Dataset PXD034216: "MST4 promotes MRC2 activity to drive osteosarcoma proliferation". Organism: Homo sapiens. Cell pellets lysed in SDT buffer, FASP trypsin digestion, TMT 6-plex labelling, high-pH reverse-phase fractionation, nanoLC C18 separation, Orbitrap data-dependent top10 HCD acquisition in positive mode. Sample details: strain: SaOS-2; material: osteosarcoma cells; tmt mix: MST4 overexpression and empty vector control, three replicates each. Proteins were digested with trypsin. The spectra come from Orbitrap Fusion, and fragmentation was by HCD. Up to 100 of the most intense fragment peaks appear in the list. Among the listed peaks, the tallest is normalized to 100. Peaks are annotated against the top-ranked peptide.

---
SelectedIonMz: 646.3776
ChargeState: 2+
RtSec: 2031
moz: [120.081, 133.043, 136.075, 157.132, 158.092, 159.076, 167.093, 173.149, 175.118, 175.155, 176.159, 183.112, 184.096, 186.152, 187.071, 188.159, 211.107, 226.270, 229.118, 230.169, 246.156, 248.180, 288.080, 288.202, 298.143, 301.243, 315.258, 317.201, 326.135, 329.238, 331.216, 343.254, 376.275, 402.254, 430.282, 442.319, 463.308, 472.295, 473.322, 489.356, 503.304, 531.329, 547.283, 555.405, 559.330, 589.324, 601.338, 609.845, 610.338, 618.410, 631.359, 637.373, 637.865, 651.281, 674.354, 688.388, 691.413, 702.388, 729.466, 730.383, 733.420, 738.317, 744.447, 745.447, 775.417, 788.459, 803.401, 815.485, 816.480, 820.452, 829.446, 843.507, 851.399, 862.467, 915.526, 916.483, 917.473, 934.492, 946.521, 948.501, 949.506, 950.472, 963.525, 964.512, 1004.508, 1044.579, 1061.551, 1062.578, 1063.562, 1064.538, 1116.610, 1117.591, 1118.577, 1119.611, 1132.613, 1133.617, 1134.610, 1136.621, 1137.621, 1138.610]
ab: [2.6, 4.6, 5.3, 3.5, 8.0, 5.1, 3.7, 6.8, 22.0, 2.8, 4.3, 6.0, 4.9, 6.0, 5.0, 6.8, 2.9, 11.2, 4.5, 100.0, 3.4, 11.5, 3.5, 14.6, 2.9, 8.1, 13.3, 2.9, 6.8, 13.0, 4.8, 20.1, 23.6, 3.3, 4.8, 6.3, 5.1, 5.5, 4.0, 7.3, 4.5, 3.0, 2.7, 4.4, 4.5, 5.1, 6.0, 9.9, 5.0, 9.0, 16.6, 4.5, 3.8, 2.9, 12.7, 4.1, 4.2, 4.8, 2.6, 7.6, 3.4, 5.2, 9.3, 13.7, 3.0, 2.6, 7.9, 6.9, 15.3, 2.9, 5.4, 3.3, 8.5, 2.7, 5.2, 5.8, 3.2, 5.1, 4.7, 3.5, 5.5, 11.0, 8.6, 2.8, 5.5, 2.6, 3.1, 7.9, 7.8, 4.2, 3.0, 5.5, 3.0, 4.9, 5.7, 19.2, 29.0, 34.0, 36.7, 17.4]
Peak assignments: 376.28 = y1, 463.31 = y2, 691.41 = y4, 820.45 = y5, 949.51 = y6, 343.25 = b1, 472.30 = b2, 601.34 = b3, 730.38 = b4, 829.45 = b5, 916.48 = b6, 315.26 = a1, 702.39 = a4, 637.37 = prec-H2O 2+, 637.87 = prec-NH3 2+, 230.17 = intact tag
Plausible peptides:
* [TMT6plex]-LEEEVSK[TMT6plex] [0.45]
* [TMT6plex]-IEEEVSK[TMT6plex] [0.45]
Observed mass: 1290.741 Da